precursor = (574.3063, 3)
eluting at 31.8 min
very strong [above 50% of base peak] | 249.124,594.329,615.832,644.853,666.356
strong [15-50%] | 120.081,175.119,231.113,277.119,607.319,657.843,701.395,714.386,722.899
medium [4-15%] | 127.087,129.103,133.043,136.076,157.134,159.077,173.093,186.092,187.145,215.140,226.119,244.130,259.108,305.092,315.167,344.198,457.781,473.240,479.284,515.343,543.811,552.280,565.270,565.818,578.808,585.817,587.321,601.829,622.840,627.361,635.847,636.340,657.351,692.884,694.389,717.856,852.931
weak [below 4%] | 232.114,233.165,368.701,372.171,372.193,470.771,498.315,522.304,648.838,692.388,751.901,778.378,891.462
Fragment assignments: 175.12 = y1 +R; 515.34 = y4 +AIR; 479.28 = y8++; 543.81 = y9++ +E; 587.32 = y10++ +S; 615.83 = y11++ +G; 666.36 = y12++ +T; 722.90 = y13++ +I; 277.12 = b2 +EF; 498.32 = y4-NH3; 627.36 = y5-NH3; 470.77 = y8-NH3++; 578.81 = y10-NH3++; 607.32 = y11-NH3++; 657.35 = y12-H2O++; 657.84 = y12-NH3++; 714.39 = y13-NH3++; 259.11 = b2-H2O; 372.19 = b3-H2O; 473.24 = b4-H2O; 249.12 = a2; 159.08 = int(TG); 187.15 = int(IT-CO); 215.14 = int(IT); 120.08 = imm F
Sequence: EFITGSEAAK[Carbamyl]EAIRR
Match probability: 0.80
Not ruled out: another sequence or form 0.20

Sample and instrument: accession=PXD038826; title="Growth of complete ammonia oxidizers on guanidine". The origin of the sample is Candidatus Nitrospira inopinata. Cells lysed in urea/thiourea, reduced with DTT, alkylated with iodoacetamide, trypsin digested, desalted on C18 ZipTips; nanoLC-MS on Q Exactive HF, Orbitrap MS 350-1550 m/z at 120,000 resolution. Protein digestion was performed with trypsin. Instrument used: Q Exactive HF. Fragmentation used: HCD.